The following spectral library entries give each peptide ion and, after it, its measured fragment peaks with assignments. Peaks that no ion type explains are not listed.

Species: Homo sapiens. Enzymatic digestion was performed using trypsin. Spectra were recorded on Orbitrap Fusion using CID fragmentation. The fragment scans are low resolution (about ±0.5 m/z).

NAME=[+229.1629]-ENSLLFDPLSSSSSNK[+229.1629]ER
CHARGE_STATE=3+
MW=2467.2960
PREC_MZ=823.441
#ProductMz	norm. int. %	annotation
605.8	12	y9^2+
673.8	24	b10^2+
786.6	22	b5
933.4	11	b6
1048.4	100	b7
1148.0	32	b17^2+
1420.7	8	y11
1421.7	7	y11 13C
Posterior probability: 99%

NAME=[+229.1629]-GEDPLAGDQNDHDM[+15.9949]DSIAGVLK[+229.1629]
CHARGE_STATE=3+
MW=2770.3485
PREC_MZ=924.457
#ProductMz	norm. int. %	annotation
376.3	17	y1
416.3	12	b2
489.4	22	y2
531.3	89	b3
532.3	21	b3 13C
645.5	34	y4
646.5	12	y4 13C
716.4	58	y5 or y11^2+
739.8	11	b12^2+
741.3	10	b5
797.6	38	b13^2+
829.5	13	y6
885.5	18	y14-18^2+
971.9	18	b16^2+
1016.2	13	y17^2+
1019.6	32	b17-18^2+
1063.6	12	y18-18^2+
1112.0	13	y19-18^2+
1121.3	100	y19^2+
1142.2	23	b20^2+
1198.8	19	b21^2+
Posterior probability: 99%